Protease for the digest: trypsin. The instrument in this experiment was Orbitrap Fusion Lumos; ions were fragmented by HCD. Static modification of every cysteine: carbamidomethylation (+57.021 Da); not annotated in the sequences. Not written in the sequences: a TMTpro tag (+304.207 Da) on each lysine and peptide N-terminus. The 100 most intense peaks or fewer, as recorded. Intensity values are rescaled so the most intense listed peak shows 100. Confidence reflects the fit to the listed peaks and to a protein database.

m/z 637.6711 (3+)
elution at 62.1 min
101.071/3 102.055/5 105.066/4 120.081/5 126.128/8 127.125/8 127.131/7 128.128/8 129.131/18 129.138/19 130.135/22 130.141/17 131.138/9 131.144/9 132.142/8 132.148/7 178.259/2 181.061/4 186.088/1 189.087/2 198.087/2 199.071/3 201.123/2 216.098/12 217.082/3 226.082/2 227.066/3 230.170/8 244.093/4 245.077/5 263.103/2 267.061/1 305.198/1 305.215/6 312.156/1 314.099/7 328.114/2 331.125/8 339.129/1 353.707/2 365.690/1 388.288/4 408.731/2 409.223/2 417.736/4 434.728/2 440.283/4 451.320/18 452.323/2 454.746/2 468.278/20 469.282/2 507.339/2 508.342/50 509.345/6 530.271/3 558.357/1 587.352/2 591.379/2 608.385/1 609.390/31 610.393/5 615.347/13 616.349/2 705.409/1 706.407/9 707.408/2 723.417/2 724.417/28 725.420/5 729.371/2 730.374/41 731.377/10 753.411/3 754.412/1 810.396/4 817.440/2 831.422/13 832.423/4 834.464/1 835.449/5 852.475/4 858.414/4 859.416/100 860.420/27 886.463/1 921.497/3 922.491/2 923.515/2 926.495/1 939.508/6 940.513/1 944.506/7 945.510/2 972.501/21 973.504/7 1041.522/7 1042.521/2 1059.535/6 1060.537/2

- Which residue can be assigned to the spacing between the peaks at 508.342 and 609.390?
  Gap of 101.048 observed, consistent with residue mass 101.048 for threonine (T).

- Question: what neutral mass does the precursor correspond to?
  Mass (neutral) 1909.991 Da, computed as (m/z − 1.00728) × 3.

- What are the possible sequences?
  {"YFDEISQDTGK": 0.99}

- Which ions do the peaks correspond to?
  b4 at 859.416, y2 at 508.342, b3 at 730.374, y3 at 609.390, y4 at 724.417, b4 M+1 at 860.420, reporter ion at 130.135, b5 at 972.501, b1 at 468.278, reporter ion at 129.138, y1 at 451.320, reporter ion at 129.131, reporter ion at 130.141, b2 at 615.347, a4 at 831.422, internal SQ at 216.098, b3 M+1 at 731.377, y4-H2O at 706.407, reporter ion at 131.138, reporter ion at 131.144, internal SQD at 331.125, reporter ion at 132.142, reporter ion at 128.128, reporter ion at 127.125, reporter ion at 126.128, reporter ion at 132.148, b5 M+1 at 973.504, reporter ion at 127.131, b6-H2O at 1041.522, a5 at 944.506, b6 at 1059.535, intact tag at 305.215, y2 M+1 at 509.345, y6 at 939.508, y4 M+1 at 725.420, immonium E at 102.055, immonium F at 120.081, y5-NH3 at 835.449, y3 M+1 at 610.393, internal DE at 245.077, y5-H2O^2 at 417.736, internal QD at 244.093, y5 at 852.475, a4 M+1 at 832.423, a1 at 440.283, internal DT at 217.082, y6-H2O at 921.497, immonium Q at 101.071, internal DE-H2O at 227.066, internal DT-H2O at 199.071, y4-H2O^2 at 353.707, b1 M+1 at 469.282, b2 M+1 at 616.349, a5 M+1 at 945.510, internal IS at 201.123, b6-H2O M+1 at 1042.521, a2 at 587.352, internal FD at 263.103, y1 M+1 at 452.323, internal SQ-H2O at 198.087, b6 M+1 at 1060.537, y4-H2O M+1 at 707.408, y3-H2O at 591.379, internal DT-CO at 189.087, y6 M+1 at 940.513, y5-H2O at 834.464, y3^2 at 305.198

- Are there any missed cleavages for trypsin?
  None were missed.

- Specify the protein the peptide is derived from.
  Eukaryotic peptide chain release factor subunit 1 (Etf1, Q8BWY3), residues 290 to 300.